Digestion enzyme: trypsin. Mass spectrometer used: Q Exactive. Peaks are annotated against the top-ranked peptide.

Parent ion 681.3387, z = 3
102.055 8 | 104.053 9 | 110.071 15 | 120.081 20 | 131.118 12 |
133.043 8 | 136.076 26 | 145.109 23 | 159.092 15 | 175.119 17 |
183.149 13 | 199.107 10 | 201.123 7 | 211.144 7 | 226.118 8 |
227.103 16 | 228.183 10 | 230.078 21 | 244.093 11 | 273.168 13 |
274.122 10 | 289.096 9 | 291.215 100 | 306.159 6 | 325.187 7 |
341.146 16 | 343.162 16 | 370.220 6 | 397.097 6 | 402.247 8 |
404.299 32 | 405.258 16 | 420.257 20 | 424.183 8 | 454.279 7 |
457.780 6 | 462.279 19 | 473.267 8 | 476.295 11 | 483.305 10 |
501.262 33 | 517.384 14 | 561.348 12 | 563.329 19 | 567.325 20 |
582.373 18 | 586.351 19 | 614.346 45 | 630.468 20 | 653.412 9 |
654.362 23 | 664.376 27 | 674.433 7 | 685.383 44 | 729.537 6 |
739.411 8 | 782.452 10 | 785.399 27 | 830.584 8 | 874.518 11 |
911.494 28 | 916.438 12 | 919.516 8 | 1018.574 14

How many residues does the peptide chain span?
A total of 16 residues.

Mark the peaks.
291.22 -> y1 +K[iTRAQ4plex] | 420.26 -> y2 +E | 567.33 -> y3 +F | 654.36 -> y4 +S | 785.40 -> y5 +M | 916.44 -> y6 +M | 273.17 -> b2 +[iTRAQ4plex]-GA | 370.22 -> b3 +P | 501.26 -> b4 +M | 614.35 -> b5 +L | 685.38 -> b6 +A | 402.25 -> y2-18 | 473.27 -> a4 | 586.35 -> a5 | 341.15 -> internal PEN | 102.06 -> Imm-E | 104.05 -> Imm-M | 120.08 -> Imm-F | 145.11 -> cleaved tag

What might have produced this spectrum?
1. [iTRAQ4plex]-GAPMLAPENTMMSFEK[iTRAQ4plex]: firm

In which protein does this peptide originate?
Glycerophosphodiester phosphodiesterase domain-containing protein 4 (Gdpd4, Q3TT99), residues 283 to 298.